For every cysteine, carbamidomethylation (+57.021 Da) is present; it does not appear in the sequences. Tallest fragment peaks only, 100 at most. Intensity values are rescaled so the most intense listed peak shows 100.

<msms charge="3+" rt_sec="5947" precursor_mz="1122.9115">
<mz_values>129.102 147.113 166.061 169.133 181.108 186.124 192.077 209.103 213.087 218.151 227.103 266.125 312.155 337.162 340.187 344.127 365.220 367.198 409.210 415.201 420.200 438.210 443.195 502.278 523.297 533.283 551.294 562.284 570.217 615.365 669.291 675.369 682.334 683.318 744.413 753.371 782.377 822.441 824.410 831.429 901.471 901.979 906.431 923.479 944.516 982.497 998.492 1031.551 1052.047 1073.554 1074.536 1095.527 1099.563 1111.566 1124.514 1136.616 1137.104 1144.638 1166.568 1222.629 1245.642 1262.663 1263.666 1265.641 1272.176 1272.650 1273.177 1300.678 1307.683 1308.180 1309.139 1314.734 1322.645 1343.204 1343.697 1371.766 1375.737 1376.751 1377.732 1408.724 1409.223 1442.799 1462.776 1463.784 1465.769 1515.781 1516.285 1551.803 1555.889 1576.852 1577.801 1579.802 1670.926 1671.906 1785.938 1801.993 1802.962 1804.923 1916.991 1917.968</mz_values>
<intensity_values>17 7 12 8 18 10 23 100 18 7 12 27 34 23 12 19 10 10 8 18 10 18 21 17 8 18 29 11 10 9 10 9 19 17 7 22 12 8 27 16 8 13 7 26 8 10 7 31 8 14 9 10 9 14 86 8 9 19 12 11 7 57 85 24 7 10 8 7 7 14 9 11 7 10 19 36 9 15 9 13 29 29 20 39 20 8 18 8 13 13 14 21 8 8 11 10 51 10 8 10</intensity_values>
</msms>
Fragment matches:
  147.11 y1 +K
  365.22 y3 +AF
  502.28 y4 +H
  615.37 y5 +L
  744.41 y6 +E
  831.43 y7 +S
  944.52 y8 +L
  1031.55 y9 +S
  1144.64 y10 +I
  1314.73 y12 +GL
  1371.77 y13 +G
  1442.80 y14 +A
  1555.89 y15 +L
  1670.93 y16 +D
  1785.94 y17 +D
  1916.99 y18 +M
  1136.62 y22^2+
  1222.63 y24^2+ +GD
  1272.18 y25^2+ +V
  1307.68 y26^2+ +A
  1343.20 y27^2+ +A
  1408.72 y28^2+ +M
  1515.78 y30^2+ +TI
  1579.80 y32^2+ +GA
  209.10 b2 +AH
  266.13 b3 +G
  337.16 b4 +A
  438.21 b5 +T
  551.29 b6 +I
  682.33 b7 +M
  753.37 b8 +A
  824.41 b9 +A
  923.48 b10 +V
  1095.53 b12 +GD
  1166.57 b13 +A
  1265.64 b14 +V
  1322.65 b15 +G
  906.43 b19^2+
  998.49 b21^2+ +LA
  129.10 y1-H2O
  1263.67 y25-NH3^2+
  420.20 b5-H2O
  533.28 b6-H2O
  181.11 a2
  523.30 a6
  186.12 int. GK
  1308.18 y26^2+ 13C
  1343.70 y27^2+ 13C
  1409.22 y28^2+ 13C
  1516.29 y30^2+ 13C
ID: AHGATIMAAVGDAVGKMDDLAGGLISLSELHAFK - high, 99%
PTMs: none | Molecular formula: C147H240N40O46S2 | Monoisotopic mass: 3365.7112 Da | Error: +0.4 ppm | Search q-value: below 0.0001 | Protein match: Globin domain-containing protein (LOC127357144, A0A8P4KR17) | Protein positions: 73-106 | Residues whose order the peaks leave open: A1-H2, G11-D12, G23-L24, A32-F33
Another precursor seems to contribute: VPDMPEISLPETLFLNTEAK/2 at m/z 1122.58, with y2 218.15, b3 312.16, b4 443.20, y5 562.28, b6 669.29, y6 675.37, b7 782.38, y7 822.44, b9 982.50, y11 1262.66, y13 1462.78

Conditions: Derived from Dicentrarchus labrax. The sample: material: blood serum. Digestion of the proteins employed trypsin. The spectra were recorded on Orbitrap Exploris 480.